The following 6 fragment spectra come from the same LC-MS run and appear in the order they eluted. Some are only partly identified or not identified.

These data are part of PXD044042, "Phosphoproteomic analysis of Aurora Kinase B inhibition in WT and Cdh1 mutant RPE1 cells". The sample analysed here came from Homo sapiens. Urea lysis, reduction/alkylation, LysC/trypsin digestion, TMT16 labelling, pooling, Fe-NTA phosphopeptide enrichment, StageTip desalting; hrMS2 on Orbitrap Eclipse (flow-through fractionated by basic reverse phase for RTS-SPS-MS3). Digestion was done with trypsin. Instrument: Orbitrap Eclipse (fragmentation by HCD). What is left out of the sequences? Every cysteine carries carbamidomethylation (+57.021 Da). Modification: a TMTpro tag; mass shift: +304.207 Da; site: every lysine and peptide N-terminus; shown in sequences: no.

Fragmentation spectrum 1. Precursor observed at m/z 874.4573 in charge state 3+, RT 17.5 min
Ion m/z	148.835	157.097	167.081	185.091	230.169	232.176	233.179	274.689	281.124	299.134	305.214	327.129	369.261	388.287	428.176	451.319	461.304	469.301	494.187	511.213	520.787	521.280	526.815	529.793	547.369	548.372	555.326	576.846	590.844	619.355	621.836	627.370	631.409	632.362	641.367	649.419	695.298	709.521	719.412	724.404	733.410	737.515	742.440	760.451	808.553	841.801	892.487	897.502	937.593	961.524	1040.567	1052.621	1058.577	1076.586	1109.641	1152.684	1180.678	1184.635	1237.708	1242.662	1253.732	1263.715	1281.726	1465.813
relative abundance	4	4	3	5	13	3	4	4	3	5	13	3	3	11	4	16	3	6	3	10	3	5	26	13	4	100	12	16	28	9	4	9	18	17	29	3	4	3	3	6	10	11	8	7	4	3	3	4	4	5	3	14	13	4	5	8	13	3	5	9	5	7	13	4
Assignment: unknown

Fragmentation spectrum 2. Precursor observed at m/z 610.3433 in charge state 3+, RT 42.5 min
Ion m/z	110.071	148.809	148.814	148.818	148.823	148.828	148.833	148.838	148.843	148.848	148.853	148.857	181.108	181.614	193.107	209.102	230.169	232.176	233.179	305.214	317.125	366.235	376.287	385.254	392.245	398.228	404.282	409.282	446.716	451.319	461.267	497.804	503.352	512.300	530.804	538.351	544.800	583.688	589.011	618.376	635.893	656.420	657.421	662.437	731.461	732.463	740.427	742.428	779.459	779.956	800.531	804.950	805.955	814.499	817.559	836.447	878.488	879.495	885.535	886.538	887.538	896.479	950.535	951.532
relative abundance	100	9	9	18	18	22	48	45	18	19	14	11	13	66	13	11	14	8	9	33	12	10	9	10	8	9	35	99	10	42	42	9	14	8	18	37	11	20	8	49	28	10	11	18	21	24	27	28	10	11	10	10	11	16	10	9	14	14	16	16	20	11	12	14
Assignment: no confident match

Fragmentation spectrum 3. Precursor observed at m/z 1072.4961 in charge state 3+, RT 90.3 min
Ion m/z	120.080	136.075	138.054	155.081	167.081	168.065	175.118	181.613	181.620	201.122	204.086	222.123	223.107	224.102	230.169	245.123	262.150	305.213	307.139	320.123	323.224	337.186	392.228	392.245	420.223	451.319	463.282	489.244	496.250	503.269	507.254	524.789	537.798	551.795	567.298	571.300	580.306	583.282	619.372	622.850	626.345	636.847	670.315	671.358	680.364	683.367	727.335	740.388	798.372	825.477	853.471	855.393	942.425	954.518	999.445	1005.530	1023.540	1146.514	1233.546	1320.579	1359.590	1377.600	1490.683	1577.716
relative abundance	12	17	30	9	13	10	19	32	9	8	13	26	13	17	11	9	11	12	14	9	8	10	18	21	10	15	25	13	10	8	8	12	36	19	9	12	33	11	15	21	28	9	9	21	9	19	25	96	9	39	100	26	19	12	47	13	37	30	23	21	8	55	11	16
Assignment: no confident match

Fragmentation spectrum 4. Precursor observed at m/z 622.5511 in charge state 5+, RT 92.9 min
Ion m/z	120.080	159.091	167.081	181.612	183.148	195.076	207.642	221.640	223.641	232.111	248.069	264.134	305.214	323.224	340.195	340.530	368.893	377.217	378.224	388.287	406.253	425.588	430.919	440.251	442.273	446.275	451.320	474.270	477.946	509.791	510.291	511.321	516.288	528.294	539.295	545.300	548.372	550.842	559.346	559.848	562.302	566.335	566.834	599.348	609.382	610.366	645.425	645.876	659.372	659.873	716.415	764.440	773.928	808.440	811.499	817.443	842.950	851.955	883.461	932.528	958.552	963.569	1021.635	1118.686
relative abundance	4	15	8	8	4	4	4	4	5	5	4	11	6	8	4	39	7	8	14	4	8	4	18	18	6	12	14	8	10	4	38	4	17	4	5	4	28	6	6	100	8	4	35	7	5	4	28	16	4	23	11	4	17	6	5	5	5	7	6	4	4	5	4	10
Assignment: no reliable match

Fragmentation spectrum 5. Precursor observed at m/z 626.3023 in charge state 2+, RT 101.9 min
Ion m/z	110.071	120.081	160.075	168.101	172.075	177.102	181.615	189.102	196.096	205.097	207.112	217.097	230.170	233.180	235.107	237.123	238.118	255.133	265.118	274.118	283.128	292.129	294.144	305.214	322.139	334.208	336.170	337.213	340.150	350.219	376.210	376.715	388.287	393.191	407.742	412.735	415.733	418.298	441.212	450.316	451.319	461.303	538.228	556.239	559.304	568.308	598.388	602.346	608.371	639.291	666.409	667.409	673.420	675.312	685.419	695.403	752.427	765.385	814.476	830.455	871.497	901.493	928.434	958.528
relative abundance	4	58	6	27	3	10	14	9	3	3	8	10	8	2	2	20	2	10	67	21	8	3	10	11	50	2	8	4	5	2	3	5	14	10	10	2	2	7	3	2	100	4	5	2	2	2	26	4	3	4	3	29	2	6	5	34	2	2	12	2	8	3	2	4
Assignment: unknown

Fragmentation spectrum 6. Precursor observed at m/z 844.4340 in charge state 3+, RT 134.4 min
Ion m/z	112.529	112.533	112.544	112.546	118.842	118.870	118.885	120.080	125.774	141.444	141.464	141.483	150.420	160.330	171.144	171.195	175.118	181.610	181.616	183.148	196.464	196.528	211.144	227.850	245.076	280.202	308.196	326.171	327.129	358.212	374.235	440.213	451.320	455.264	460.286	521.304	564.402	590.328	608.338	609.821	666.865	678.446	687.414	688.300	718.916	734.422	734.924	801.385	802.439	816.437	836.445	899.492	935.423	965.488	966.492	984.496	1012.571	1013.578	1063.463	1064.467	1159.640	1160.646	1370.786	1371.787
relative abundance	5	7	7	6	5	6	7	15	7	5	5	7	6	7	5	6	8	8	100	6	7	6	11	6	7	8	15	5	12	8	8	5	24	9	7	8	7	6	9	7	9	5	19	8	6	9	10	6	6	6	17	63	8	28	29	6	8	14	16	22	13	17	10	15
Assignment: unidentified